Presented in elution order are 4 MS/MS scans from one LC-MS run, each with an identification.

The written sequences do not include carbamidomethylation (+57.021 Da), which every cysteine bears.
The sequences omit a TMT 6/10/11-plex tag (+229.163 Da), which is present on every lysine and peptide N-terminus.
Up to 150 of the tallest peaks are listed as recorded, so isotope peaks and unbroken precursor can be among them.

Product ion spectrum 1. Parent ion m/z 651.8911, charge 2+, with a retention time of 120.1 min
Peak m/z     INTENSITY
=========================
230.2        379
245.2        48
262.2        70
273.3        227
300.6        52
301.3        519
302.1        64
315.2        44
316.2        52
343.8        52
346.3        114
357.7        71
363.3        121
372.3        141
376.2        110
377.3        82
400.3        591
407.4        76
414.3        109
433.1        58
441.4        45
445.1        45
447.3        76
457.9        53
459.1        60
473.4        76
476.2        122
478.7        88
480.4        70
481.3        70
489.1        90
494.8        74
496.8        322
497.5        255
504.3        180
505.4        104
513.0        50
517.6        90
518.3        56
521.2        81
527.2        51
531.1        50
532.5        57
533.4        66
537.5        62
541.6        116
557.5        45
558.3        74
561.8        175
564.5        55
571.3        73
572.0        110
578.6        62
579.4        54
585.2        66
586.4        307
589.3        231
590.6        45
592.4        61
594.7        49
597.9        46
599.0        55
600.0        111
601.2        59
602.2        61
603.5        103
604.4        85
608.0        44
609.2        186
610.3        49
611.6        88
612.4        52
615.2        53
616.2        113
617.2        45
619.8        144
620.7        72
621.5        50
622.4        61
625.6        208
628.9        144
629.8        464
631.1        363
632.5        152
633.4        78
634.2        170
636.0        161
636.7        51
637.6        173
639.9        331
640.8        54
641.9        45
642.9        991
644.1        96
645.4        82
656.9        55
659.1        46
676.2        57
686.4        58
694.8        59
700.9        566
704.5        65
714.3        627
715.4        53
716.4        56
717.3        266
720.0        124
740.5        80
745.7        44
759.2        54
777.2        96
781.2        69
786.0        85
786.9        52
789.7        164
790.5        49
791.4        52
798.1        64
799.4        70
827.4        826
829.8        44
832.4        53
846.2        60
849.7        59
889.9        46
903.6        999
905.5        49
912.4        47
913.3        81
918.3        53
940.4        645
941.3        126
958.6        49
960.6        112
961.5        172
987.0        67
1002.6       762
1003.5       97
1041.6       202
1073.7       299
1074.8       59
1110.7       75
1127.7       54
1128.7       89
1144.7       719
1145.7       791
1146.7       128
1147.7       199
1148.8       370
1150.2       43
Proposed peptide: AVWQLLTSR (very high, 99%)
Elemental formula: C57[13C]4H100N15[15N]O15
Calculated mass: 1301.7659 Da
Taxon: Paratrimastix pyriformis
Labelled peaks: 262.2 (y2) | 363.3 (y3) | 476.2 (y4) | 589.3 (y5) | 717.3 (y6) | 903.6 (y7) | 1002.6 (y8) | 301.3 (b1) | 400.3 (b2) | 586.4 (b3) | 714.3 (b4) | 827.4 (b5) | 940.4 (b6) | 1041.6 (b7) | 1128.7 (b8) | 1110.7 (b8-H2O) | 273.3 (a1) | 372.3 (a2) | 558.3 (a3) | 642.9 (precursor-H2O++) | 715.4 (b4 M+1) | 941.3 (b6 M+1) | 1003.5 (y8 M+1)

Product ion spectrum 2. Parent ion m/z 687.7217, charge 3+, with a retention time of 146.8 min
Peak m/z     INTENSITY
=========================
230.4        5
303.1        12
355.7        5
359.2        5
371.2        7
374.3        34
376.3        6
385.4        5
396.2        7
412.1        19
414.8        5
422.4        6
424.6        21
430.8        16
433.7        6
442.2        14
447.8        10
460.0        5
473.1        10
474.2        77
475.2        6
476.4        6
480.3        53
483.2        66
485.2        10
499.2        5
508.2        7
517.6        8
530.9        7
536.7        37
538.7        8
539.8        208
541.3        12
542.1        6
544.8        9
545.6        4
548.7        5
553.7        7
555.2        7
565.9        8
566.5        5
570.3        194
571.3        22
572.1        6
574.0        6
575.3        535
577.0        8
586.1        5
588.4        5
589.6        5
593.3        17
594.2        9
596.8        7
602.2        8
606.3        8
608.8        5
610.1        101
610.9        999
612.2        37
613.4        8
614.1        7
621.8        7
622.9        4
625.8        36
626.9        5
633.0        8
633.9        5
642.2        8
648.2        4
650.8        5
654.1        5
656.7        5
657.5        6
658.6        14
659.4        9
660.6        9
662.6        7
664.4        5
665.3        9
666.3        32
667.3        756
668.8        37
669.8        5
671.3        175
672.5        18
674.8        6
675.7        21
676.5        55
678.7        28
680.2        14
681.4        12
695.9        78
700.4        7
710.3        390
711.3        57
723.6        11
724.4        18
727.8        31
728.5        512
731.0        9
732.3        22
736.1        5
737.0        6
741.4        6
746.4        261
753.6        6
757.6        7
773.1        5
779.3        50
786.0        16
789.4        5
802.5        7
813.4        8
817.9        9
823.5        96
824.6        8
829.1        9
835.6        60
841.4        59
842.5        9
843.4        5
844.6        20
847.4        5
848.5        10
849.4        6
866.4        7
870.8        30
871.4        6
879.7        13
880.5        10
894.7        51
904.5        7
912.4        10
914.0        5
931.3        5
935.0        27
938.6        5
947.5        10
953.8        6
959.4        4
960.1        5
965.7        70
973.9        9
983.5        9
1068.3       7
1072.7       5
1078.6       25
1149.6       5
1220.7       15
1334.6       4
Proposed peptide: YDTAVSVLAALGTPVAQR (very high, 99%)
Elemental formula: C89[13C]4H154N23[15N]O28
Calculated mass: 2060.1469 Da
Taxon: Paratrimastix pyriformis
Labelled peaks: 374.3 (y3) | 570.3 (y5) | 671.3 (y6) | 728.5 (y7) | 841.4 (y8) | 779.3 (b5) | 575.3 (b9++) | 610.9 (b10++) | 667.3 (b11++) | 695.9 (b12++) | 746.4 (b13++) | 710.3 (y7-H2O) | 823.5 (y8-H2O) | 935.0 (b17-H2O++) | 480.3 (a2) | 539.8 (y11-H2O++ or b8++) | 571.3 (y5 M+1) | 824.6 (y8-H2O M+1) | 842.5 (y8 M+1)

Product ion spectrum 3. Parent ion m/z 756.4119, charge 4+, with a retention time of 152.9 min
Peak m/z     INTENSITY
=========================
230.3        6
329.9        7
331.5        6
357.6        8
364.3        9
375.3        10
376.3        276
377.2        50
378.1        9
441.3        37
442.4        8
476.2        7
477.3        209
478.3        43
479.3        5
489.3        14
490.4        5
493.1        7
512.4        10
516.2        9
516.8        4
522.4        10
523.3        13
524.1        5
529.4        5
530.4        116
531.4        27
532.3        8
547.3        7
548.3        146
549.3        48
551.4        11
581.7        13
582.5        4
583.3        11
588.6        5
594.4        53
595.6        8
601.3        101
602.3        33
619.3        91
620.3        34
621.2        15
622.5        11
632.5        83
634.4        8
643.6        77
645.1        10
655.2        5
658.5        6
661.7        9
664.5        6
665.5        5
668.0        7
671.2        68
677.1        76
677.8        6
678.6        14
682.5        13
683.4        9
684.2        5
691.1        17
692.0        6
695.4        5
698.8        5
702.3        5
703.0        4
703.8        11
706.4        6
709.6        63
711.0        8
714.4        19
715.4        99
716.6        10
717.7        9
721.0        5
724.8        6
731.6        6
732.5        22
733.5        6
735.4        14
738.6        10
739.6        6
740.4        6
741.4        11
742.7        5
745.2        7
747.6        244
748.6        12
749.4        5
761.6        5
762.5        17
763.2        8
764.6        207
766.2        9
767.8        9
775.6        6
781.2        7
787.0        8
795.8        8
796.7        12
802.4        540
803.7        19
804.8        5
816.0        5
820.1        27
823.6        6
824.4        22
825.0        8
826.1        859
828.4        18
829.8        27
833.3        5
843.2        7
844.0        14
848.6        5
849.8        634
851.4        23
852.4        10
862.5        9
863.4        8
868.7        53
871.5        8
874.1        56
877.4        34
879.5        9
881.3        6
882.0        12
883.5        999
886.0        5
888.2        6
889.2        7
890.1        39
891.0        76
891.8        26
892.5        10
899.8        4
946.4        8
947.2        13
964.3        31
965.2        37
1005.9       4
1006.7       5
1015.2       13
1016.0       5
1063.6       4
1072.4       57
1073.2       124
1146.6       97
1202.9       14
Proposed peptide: KAPFEMTPYQEFTDFLAATK (very high, 99%)
Elemental formula: C133[13C]12H219N26[15N]3O38S
Calculated mass: 3021.6130 Da
Taxon: Paratrimastix pyriformis
Labelled peaks: 376.3 (y1) | 477.3 (y2) | 548.3 (y3) | 619.3 (y4) | 732.5 (y5) | 632.5 (b7++) | 826.1 (b10++) | 891.0 (b11++) | 1072.4 (b14++) | 530.4 (y3-H2O) | 601.3 (y4-H2O) | 715.4 (y5-NH3) | 377.2 (y1 M+1) | 478.3 (y2 M+1) | 549.3 (y3 M+1) | 620.3 (y4 M+1) | 716.6 (y5-NH3 M+1) | 733.5 (y5 M+1)

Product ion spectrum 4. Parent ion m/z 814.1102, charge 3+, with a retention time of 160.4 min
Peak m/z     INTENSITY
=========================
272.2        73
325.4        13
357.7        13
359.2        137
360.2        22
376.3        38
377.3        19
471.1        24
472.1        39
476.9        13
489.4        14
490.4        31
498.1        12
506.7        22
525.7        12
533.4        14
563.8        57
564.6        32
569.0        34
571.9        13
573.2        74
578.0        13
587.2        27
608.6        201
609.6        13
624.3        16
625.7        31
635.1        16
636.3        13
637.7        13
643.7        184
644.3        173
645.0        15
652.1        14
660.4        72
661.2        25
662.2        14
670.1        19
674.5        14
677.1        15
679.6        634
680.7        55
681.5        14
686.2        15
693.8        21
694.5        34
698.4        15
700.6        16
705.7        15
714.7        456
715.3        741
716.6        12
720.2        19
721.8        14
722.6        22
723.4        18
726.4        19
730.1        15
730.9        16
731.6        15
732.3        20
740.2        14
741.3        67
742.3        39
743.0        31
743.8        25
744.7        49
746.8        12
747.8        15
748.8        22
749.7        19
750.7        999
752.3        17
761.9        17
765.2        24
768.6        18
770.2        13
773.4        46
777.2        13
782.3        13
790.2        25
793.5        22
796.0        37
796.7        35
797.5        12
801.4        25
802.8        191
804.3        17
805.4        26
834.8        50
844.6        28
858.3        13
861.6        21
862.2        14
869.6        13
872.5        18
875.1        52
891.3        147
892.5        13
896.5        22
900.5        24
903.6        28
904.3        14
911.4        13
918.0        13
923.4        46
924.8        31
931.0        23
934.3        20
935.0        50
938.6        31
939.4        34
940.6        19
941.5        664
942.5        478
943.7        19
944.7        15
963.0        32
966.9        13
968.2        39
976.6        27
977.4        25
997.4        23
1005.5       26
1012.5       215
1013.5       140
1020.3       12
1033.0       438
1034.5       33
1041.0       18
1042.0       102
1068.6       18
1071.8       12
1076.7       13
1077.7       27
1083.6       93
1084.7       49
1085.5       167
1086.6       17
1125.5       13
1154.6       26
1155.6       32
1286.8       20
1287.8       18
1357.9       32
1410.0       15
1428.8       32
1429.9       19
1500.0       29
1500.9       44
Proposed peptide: FVDASFTFAAAAAPAISTLSPR (very high, 99%)
Elemental formula: C110[13C]4H175N26[15N]O32
Calculated mass: 2439.3001 Da
Taxon: Paratrimastix pyriformis
Labelled peaks: 272.2 (y2) | 359.2 (y3) | 660.4 (y6) | 773.4 (y7) | 844.6 (y8) | 941.5 (y9) | 1012.5 (y10) | 1083.6 (y11) | 1154.6 (y12) | 722.6 (y15++) | 896.5 (b6) | 608.6 (b9++) | 1286.8 (b10) | 643.7 (b10++) | 679.6 (b11++) | 1428.8 (b12) | 715.3 (b12++) | 750.7 (b13++) | 891.3 (b16++) | 1042.0 (b19++) | 1085.5 (b20++) | 644.3 (b4-H2O) | 360.2 (y3 M+1) | 661.2 (y6 M+1) | 942.5 (y9 M+1) | 1013.5 (y10 M+1) | 1084.7 (y11 M+1) | 1287.8 (b10 M+1) | 1429.9 (b12 M+1)

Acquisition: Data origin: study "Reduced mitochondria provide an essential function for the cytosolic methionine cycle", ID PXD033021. The sample under study is from Paratrimastix pyriformis. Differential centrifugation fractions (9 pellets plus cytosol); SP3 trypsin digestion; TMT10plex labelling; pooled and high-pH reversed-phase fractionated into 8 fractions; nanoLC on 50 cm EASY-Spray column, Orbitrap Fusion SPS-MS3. Experimental condition: material: cells; tmt channels: differential centrifugation subcellular fractions (LOPIT). Cleaved with trypsin. The peptide ions were fragmented by CID; the mass spectrometer was Orbitrap Fusion. Low-resolution MS/MS; allow 0.5 m/z on fragment masses.